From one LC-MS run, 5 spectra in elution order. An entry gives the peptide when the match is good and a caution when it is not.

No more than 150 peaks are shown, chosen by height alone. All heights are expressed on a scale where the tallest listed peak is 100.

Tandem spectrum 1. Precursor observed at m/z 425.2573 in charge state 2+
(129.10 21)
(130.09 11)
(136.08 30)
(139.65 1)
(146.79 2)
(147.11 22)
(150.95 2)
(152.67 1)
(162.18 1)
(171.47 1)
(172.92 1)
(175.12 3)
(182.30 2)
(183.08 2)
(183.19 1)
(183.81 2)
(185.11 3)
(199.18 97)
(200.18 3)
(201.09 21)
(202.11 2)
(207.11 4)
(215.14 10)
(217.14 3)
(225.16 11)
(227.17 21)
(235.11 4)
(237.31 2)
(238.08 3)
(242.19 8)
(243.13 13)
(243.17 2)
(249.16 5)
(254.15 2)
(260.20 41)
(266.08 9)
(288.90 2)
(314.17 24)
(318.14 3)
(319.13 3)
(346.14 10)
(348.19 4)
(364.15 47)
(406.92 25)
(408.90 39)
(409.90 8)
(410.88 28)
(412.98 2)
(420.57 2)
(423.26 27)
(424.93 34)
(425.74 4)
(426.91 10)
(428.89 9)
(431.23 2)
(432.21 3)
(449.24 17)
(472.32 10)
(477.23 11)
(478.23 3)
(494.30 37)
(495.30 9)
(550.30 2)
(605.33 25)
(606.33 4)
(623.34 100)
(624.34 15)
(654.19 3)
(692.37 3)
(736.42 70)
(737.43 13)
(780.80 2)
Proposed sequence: ILEAYLK
Estimated confidence: 65%
Not ruled out: LIEAYLK - 35%
I/L variants: identical fragment masses.
Marked peaks, assuming the first:
m/z 623.34: y5
m/z 199.18: a2
m/z 736.42: y6
m/z 364.15: int(EAY)
m/z 260.20: y2
m/z 494.30: y4
m/z 136.08: imm(Y)
m/z 423.26: y3
m/z 605.33: y5-H2O
m/z 314.17: int(LEA)
m/z 147.11: y1
m/z 227.17: b2
m/z 129.10: y1-H2O
m/z 201.09: int(EA)
m/z 624.34: y5 13C
m/z 243.13: int(LE)
m/z 737.43: y6 13C
m/z 477.23: int(LEAY)
m/z 130.09: y1-NH3
m/z 346.14: int(EAY-H2O)
m/z 215.14: int(LE-CO)
m/z 495.30: y4 13C
m/z 242.19: y2-H2O
m/z 606.33: y5-H2O 13C
m/z 235.11: int(AY)
m/z 207.11: int(AY-CO)
m/z 348.19: int(AYL)
m/z 200.18: a2 13C
m/z 478.23: int(LEAY) 13C
m/z 243.17: y2-NH3
m/z 183.08: int(EA-H2O)

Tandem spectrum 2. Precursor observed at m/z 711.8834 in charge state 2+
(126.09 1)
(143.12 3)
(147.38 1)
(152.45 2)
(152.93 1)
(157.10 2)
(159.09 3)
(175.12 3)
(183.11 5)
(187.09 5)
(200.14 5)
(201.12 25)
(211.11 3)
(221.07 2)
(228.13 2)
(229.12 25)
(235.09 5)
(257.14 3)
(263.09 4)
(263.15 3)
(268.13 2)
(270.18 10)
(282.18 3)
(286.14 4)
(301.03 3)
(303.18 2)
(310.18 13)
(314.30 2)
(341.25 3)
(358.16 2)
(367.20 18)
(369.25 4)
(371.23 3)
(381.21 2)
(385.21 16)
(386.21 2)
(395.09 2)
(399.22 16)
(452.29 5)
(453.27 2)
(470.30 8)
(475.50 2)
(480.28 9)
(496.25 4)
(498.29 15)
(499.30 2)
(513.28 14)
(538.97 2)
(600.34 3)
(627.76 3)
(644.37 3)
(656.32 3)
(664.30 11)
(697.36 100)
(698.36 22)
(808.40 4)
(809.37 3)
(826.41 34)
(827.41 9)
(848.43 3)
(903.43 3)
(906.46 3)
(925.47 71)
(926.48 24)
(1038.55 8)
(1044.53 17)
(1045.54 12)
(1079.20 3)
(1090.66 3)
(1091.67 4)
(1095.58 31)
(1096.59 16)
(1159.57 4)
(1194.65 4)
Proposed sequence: EVVGIVEPSPPSGR
Estimated confidence: 99%
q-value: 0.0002
Marked peaks:
m/z 697.36: y7
m/z 925.47: y9
m/z 826.41: y8
m/z 1095.58: y11
m/z 229.12: b2
m/z 201.12: a2
m/z 926.48: y9 13C
m/z 698.36: y7 13C
m/z 367.20: b4-H2O
m/z 1096.59: y11 13C
m/z 399.22: int(GIVE)
m/z 385.21: b4
m/z 498.29: b5
m/z 513.28: y5
m/z 310.18: b3-H2O
m/z 270.18: int(VGI)
m/z 480.28: b5-H2O
m/z 827.41: y8 13C
m/z 470.30: a5
m/z 1038.55: y10
m/z 496.25: y5-NH3
m/z 1194.65: y12
m/z 808.40: y8-H2O
m/z 369.25: int(VVGI)
m/z 211.11: b2-H2O
m/z 809.37: y8-NH3
m/z 175.12: y1
m/z 499.30: b5 13C
m/z 386.21: b4 13C
m/z 157.10: int(VG)

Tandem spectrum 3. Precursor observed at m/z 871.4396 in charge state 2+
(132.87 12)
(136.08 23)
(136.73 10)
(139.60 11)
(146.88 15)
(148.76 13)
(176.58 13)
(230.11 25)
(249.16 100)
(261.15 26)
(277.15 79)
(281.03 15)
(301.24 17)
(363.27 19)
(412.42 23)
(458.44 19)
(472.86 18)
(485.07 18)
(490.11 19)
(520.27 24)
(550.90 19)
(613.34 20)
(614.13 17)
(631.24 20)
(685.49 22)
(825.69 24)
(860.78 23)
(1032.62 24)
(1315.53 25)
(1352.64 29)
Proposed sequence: LYLDTM(ox)QEVLSATNK
Estimated confidence: 90%
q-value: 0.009
Marked peaks:
m/z 249.16: a2
m/z 277.15: b2
m/z 1352.64: y12
m/z 261.15: y2
m/z 520.27: y5
m/z 136.08: imm(Y)

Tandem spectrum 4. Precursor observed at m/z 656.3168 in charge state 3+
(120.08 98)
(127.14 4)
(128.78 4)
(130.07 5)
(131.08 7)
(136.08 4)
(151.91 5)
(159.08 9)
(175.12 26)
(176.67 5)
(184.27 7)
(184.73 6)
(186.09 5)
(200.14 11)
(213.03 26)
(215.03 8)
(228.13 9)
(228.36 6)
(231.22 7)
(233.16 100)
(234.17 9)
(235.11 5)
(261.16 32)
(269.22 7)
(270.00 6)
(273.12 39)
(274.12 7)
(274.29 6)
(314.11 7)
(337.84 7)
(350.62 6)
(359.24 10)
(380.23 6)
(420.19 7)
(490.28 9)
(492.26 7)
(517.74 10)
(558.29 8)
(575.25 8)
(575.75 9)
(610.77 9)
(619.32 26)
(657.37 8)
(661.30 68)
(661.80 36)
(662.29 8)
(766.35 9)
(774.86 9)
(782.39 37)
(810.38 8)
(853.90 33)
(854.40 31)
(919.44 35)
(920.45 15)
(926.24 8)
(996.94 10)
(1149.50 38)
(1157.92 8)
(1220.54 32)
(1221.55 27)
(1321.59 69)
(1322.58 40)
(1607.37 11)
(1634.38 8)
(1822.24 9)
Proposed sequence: IFSANITADDHYEMLAR
Estimated confidence: 99%
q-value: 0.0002
Marked peaks:
m/z 233.16: a2
m/z 120.08: imm(F)
m/z 1321.59: y11
m/z 661.30: y11^2
m/z 1322.58: y11 13C
m/z 273.12: int(SAN)
m/z 1149.50: y9
m/z 782.39: y6
m/z 661.80: y11^2 13C
m/z 919.44: y7
m/z 853.90: y15^2
m/z 1220.54: y10
m/z 261.16: b2
m/z 854.40: y15^2 13C
m/z 1221.55: y10 13C
m/z 619.32: y5
m/z 175.12: y1
m/z 920.45: y7 13C
m/z 200.14: int(NI-CO)
m/z 359.24: y3
m/z 517.74: y8^2
m/z 575.75: y9^2 13C
m/z 610.77: y10^2
m/z 766.35: y13-NH3^2
m/z 490.28: y4
m/z 228.13: int(NI)
m/z 774.86: y13^2
m/z 234.17: a2 13C
m/z 159.08: int(SA)
m/z 662.29: y11^2 13C2
m/z 575.25: y9^2
m/z 810.38: y14^2
m/z 131.08: int(SA-CO)
m/z 420.19: int(FSAN)
m/z 274.12: int(SAN) 13C
m/z 186.09: int(AN)
m/z 235.11: int(FS)
m/z 136.08: imm(Y)

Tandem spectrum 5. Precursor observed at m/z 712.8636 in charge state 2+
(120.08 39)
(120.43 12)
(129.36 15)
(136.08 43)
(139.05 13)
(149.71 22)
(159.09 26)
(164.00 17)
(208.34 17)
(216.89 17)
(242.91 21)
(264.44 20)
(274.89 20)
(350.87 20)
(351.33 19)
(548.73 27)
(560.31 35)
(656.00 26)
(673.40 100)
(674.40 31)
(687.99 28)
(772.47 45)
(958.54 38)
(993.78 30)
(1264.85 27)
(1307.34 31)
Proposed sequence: STYDWVISQIGR
Estimated confidence: 90%
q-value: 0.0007
Marked peaks:
m/z 673.40: y6
m/z 772.47: y7
m/z 136.08: imm(Y)
m/z 958.54: y8
m/z 560.31: y5
m/z 674.40: y6 13C
m/z 159.09: imm(W)

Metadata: Sample from Candidatus Thiodictyon syntrophicum str. Cad16. The enzyme used for digestion was trypsin. The instrument in this experiment was Q Exactive; ions were fragmented by HCD.